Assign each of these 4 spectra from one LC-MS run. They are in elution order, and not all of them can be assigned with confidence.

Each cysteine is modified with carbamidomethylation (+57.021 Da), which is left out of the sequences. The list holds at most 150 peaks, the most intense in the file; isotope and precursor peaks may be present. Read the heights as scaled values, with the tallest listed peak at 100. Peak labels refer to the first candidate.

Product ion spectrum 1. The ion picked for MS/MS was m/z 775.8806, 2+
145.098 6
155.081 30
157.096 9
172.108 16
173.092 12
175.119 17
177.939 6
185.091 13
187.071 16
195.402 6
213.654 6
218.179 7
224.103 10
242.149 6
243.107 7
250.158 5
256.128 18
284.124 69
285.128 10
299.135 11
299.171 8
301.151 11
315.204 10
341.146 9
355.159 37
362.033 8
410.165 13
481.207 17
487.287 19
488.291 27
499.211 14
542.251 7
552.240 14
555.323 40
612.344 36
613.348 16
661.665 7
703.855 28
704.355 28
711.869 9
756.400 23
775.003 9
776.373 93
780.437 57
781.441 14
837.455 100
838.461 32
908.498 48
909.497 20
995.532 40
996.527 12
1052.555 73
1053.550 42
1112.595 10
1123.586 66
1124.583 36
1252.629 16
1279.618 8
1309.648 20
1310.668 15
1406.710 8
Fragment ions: 175.119 y1; 555.323 y5; 612.344 y6; 780.437 y8; 837.455 y9; 908.498 y10; 995.532 y11; 1052.555 y12; 1123.586 y13; 1252.629 y14; 1309.648 y15; 1406.710 y16; 703.855 y16++; 299.135 b4; 499.211 b6; 224.103 b3-H2O; 410.165 b5-H2O; 481.207 b6-H2O; 155.081 internal PG; 157.096 internal SP-CO; 185.091 internal SP; 187.071 internal GE; 284.124 internal PGE; 355.159 internal PGEA; 285.128 internal PGE 13C; 613.348 y6 13C; 704.355 y16++ 13C; 781.441 y8 13C; 838.461 y9 13C; 909.497 y10 13C; 996.527 y11 13C; 1053.550 y12 13C; 1124.583 y13 13C
Best match: GSPGEAGSAGPAGPP[Oxidation]GLR
Assignment confidence: likely, 70%
Could also be: anything else, long shot, 30%

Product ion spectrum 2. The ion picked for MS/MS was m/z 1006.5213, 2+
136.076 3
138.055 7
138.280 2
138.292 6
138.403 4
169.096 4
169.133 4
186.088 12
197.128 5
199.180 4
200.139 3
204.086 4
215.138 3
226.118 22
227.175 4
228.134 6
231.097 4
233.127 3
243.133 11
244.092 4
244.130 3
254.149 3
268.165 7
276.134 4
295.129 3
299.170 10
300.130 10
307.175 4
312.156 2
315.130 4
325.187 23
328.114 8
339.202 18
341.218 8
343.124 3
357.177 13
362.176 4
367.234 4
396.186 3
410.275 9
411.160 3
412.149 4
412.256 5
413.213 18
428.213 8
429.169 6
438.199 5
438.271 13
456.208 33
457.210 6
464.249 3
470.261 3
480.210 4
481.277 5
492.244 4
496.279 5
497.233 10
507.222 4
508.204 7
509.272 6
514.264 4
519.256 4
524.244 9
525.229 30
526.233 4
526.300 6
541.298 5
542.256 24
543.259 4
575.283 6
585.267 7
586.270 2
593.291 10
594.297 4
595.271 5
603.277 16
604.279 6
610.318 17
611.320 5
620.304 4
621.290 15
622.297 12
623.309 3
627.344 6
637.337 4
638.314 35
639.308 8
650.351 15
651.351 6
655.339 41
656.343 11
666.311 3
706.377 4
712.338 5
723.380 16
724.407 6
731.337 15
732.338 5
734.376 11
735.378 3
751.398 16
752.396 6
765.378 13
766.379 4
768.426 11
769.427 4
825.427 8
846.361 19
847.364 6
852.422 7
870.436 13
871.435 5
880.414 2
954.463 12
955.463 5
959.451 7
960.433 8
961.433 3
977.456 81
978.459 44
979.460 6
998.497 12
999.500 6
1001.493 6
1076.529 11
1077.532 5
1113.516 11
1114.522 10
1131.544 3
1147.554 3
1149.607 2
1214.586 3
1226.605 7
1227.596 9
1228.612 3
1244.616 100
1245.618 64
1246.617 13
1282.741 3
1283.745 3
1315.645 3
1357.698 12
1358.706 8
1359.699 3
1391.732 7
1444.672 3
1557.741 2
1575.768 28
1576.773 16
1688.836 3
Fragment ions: 650.351 y5; 765.378 y6; 977.456 y8; 1076.529 y9; 1147.554 y10; 1244.616 y11; 1357.698 y12; 243.133 b2; 357.177 b3; 428.213 b4; 542.256 b5; 655.339 b6; 768.426 b7; 959.451 y8-H2O; 960.433 y8-NH3; 1226.605 y11-H2O; 1227.596 y11-NH3; 524.244 b5-H2O; 525.229 b5-NH3; 638.314 b6-NH3; 751.398 b7-NH3; 215.138 a2; 514.264 a5; 627.344 a6; 169.096 internal PA; 169.133 internal VP-CO; 186.088 internal NA; 197.128 internal VP; 199.180 internal LI-CO; 200.139 internal NL-CO; 227.175 internal LI; 228.134 internal NL; 244.092 internal EN; 244.130 internal DK; 268.165 internal PAV; 276.134 internal FQ; 299.170 internal ANL; 300.130 internal NAN; 312.156 internal VPD; 315.130 internal ENA; 328.114 internal PDD; 341.218 internal NLI; 412.256 internal ANLI; 413.213 internal NANL; 429.169 internal ENAN; 438.271 internal NLIP; 456.208 internal PDDK; 519.256 internal DKFQ; 595.271 internal PAVPDD; 603.277 internal PDDKF; 731.337 internal PDDKFQ; 457.210 internal PDDK 13C; 526.233 b5-NH3 13C; 543.259 b5 13C; 604.279 internal PDDKF 13C; 651.351 y5 13C; 656.343 b6 13C; 732.338 internal PDDKFQ 13C; 752.396 b7-NH3 13C; 766.379 y6 13C; 769.427 b7 13C; 961.433 y8-NH3 13C; 978.459 y8 13C; 979.460 y8 13C2; 1077.532 y9 13C; 1245.618 y11 13C; 1246.617 y11 13C2; 1358.706 y12 13C; 1359.699 y12 13C2
Best match: IENANLIPAVPDDKFQDL
Assignment confidence: near certain, 99%
Could also be: none
Chemical formula: C90H142N22O30 | Calculated monoisotopic mass: 2011.0262 Da | Backbone bonds with an ion: 11 of 17 | Protein: Thrombospondin-1 (Thbs1, P35441) | Protein's organism: Mus musculus

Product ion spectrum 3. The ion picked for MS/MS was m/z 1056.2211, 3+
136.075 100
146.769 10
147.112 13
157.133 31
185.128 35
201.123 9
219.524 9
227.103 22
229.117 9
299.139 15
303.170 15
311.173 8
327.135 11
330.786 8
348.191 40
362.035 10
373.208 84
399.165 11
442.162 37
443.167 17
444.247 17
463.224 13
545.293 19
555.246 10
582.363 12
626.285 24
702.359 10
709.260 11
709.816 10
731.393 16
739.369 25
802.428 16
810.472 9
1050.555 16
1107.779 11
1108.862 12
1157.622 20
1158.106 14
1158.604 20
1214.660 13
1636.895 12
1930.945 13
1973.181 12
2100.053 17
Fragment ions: 147.112 y1; 373.208 y3; 444.247 y4; 545.293 y5; 731.393 y7; 802.428 y8; 1157.622 y11; 1636.895 y15; 185.128 b2; 348.191 b3; 626.285 b5; 739.369 b6; 157.133 a2; 201.123 internal VT; 227.103 internal PE; 229.117 internal DL; 299.139 internal YY-CO; 327.135 internal YY; 442.162 internal YYD; 555.246 internal LYYD; 136.075 immonium Y; 443.167 internal YYD 13C
Best match: ALYYDLITNPDIHSTYKELLASVTAPEK via the M+1 peak
Assignment confidence: very likely, 85%
Could also be: anything else, long shot, 15%
Chemical formula: C145H225N33O46 | Calculated monoisotopic mass: 3164.6281 Da | Backbone bonds with an ion: 12 of 27 | Protein: Pigment epithelium-derived factor (Serpinf1, P97298) | Protein's organism: Mus musculus

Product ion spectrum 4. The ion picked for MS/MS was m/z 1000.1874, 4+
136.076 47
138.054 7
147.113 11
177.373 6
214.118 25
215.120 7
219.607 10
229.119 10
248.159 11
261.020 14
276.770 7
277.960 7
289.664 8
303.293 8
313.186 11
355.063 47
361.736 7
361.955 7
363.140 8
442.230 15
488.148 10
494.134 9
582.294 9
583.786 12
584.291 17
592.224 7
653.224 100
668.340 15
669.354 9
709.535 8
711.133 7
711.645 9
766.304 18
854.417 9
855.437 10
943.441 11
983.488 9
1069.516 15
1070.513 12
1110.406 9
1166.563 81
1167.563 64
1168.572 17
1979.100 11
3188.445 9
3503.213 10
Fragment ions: 147.113 y1; 248.159 y2; 668.340 y5; 854.417 y6; 1069.516 y9; 1166.563 y10; 583.786 y10++; 214.118 b2; 313.186 b3; 442.230 b4; 943.441 b9; 136.076 immonium Y; 215.120 b2 13C; 584.291 y10++ 13C; 1070.513 y9 13C; 1167.563 y10 13C; 1168.572 y10 13C2
Best match: VNVEVSAEDLLTCCGIQCGDGCNGGYPSGAWSFWTK via the M+3 peak
Assignment confidence: likely, 80%
Could also be: VNVEVSAEDLLTCCGIQCGDGCN[Deamidated]GGYPSGAWSFWTK via the M+2 peak, long shot, 5%
The 1 Da shift has two readings: isotope or deamidation.
Protein: Cathepsin B (Ctsb, P10605) | Protein's organism: Mus musculus

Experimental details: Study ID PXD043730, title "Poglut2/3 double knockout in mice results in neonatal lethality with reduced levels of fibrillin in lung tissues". The sample analysed here came from Mus musculus. The peptides come from proteins digested with trypsin. The fragmentation method was HCD, and the measurements were made on Q Exactive.